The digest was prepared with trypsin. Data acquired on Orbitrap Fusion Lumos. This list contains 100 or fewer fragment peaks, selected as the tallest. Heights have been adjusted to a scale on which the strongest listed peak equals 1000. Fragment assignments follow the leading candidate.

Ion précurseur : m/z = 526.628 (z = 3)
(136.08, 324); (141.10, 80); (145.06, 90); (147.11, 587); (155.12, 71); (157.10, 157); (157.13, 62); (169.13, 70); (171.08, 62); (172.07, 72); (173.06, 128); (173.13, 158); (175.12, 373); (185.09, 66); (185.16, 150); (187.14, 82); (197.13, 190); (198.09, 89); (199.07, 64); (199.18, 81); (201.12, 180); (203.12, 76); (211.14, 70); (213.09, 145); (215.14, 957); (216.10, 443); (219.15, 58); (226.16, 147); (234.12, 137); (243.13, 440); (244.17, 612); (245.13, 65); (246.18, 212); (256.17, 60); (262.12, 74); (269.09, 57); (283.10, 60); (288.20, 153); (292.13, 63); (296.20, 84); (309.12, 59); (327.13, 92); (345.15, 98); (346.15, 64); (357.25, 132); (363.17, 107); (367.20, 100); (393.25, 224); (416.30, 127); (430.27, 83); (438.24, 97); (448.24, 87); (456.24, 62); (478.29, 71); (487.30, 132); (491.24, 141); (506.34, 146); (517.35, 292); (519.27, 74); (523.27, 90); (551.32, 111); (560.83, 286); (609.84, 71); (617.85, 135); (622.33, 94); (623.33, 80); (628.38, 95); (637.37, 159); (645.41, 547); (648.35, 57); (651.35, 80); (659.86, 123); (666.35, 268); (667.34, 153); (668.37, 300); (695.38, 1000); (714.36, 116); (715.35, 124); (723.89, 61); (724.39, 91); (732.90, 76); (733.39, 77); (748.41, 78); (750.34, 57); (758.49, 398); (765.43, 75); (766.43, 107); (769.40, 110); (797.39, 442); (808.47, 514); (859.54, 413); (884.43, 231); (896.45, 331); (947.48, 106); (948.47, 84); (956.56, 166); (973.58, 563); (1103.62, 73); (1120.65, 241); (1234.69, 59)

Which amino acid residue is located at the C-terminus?
That is arginine (R).

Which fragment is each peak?
y_1 at 175.12 | a_2 at 215.14 | b_2 at 243.13 | y_2 at 288.20 | int. TNF at 363.17 | y_3 at 416.30 | y_7++ at 430.27 | y_8-H2O++ at 478.29 | y_8++ at 487.30 | y_4 at 517.35 | y_9++ at 560.83 | y_10++ at 617.85 | y_5-NH3 at 628.38 | y_5 at 645.41 | y_11-NH3++ at 659.86 | y_11++ at 668.37 | y_12-H2O++ at 723.89 | y_12-NH3++ at 724.39 | y_12++ at 732.90 | y_6 at 758.49 | y_7 at 859.54 | y_8-NH3 at 956.56 | y_8 at 973.58 | y_9-NH3 at 1103.62 | y_9 at 1120.65 | y_10 at 1234.69

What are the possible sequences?
- LETNFNTLQTKLR (99%)

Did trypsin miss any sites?
1 (after K11).

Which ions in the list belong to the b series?
b2.

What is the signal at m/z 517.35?
The m/z 517.35 peak is y_4, meaning the last 4 residues (TKLR), charge 1+.

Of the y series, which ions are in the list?
y1, y2, y3, y4, y5, y6, y7, y8, y9, y10, y11 and y12.